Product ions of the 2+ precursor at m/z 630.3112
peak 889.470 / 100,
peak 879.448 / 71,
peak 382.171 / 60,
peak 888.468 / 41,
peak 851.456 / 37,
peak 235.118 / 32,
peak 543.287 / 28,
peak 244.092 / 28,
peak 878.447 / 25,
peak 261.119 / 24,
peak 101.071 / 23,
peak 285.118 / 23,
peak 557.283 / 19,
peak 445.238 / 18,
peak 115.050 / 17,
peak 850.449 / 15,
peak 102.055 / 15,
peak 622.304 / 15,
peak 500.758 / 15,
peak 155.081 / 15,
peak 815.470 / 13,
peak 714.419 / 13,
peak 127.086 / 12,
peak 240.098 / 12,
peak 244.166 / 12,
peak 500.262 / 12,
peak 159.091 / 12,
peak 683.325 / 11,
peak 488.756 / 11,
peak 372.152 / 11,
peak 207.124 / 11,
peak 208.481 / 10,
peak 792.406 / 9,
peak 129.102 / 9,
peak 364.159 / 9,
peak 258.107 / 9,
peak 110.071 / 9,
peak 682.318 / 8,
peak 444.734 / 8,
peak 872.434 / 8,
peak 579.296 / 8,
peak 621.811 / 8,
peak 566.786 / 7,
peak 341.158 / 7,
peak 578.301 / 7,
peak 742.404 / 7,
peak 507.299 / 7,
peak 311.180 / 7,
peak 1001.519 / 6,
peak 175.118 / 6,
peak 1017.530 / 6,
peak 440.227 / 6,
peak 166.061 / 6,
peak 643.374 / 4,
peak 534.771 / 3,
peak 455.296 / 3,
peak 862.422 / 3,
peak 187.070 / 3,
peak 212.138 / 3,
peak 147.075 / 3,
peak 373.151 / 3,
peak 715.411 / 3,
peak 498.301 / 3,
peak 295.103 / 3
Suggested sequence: GGEQPGRPVPHE (confidence 99%)
PTMs: none
Theoretical neutral mass: 1258.6054 Da
Mass error: +1.9 ppm
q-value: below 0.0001
Protein match: MaoC-like dehydratase (RAM_05575, A0A9R0NS67)
Position in protein: 156-167
Protein's organism: Amycolatopsis mediterranei
Peak labels: 101.071 is imm. Q, 102.055 is imm. E, 110.071 is imm. H, 115.050 is b2+, 244.092 is b3+, 285.118 is y2+, 311.180 is internal PGR, 364.159 is y3-H2O+, 372.152 is b4+, 382.171 is y3+, 444.734 is y8++, 500.262 is y9-NH3++, 578.301 is y5+, 682.318 is b7+, 850.449 is a9+, 878.447 is b9+, 888.468 is y8+

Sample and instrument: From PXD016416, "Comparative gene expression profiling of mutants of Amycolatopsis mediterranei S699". Sample organism: Amycolatopsis mediterranei S699. Sample details: material: cells. Enzymatic digestion was performed using trypsin. Measurements were performed with Q Exactive as the instrument.